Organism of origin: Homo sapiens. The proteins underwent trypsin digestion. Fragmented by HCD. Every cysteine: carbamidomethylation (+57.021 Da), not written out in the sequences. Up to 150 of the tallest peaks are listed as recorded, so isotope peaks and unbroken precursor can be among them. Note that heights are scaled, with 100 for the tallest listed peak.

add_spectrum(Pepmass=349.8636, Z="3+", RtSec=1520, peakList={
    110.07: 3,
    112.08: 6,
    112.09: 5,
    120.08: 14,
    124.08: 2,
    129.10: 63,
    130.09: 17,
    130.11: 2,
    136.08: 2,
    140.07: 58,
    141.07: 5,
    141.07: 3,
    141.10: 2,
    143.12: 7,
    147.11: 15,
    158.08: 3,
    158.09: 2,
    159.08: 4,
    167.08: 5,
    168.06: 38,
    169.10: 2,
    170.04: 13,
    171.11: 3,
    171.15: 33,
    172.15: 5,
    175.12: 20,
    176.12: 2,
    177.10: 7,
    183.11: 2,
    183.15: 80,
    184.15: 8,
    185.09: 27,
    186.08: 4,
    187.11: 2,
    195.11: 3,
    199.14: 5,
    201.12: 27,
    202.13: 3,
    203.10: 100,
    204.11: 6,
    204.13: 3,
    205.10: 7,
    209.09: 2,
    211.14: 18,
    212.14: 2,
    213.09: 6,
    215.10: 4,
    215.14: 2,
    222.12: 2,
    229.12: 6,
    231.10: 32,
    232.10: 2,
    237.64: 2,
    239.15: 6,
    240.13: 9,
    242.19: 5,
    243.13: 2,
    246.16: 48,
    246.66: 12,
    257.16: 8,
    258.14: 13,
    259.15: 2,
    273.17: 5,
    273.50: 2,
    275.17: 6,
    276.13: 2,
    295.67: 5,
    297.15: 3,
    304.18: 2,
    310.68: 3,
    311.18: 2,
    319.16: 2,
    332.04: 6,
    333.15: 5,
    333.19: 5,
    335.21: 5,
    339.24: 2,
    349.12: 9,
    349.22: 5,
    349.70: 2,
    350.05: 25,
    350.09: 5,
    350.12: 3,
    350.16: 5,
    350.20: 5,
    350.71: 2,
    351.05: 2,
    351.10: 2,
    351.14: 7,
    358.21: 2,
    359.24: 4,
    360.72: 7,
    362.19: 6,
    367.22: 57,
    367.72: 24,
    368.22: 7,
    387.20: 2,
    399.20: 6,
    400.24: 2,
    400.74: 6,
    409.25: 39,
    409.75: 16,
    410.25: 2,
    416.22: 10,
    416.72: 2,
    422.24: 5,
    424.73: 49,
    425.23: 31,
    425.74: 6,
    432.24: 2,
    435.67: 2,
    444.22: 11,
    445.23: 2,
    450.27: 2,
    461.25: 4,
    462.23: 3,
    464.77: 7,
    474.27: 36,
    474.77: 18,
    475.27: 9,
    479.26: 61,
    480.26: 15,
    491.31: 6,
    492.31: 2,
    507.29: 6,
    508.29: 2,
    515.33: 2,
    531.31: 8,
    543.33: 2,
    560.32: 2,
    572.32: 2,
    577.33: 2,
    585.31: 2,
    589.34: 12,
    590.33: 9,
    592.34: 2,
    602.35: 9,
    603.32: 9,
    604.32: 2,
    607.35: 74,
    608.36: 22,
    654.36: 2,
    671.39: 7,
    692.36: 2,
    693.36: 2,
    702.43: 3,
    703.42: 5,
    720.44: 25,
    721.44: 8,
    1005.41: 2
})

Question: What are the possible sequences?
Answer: TEPIKGFQK
Confidence: 99%

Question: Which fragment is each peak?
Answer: 120.08 = imm(F), 129.10 = y1-H2O, 130.09 = y1-NH3, 130.11 = y1-H2O+i, 147.11 = y1, 203.10 = a2, 204.11 = a2+i, 213.09 = b2-H2O, 231.10 = b2, 232.10 = b2+i, 240.13 = y4^2, 257.16 = y2-H2O, 258.14 = y2-NH3, 259.15 = y2-NH3+i, 273.17 = y7^3, 273.50 = y7^3+i, 275.17 = y2, 295.67 = y5-NH3^2, 304.18 = y5^2, 333.15 = internal GFQ, 333.19 = internal KGF, 339.24 = internal PIK, 360.72 = y6^2, 400.74 = y7-NH3^2, 409.25 = y7^2, 409.75 = y7^2+i, 410.25 = y7^2+2i, 422.24 = y3, 461.25 = y4-H2O, 462.23 = y4-NH3, 464.77 = y8-H2O^2, 479.26 = y4, 480.26 = y4+i, 543.33 = internal PIKGF, 607.35 = y5, 608.36 = y5+i, 671.39 = internal PIKGFQ, 703.42 = y6-NH3, 720.44 = y6, 721.44 = y6+i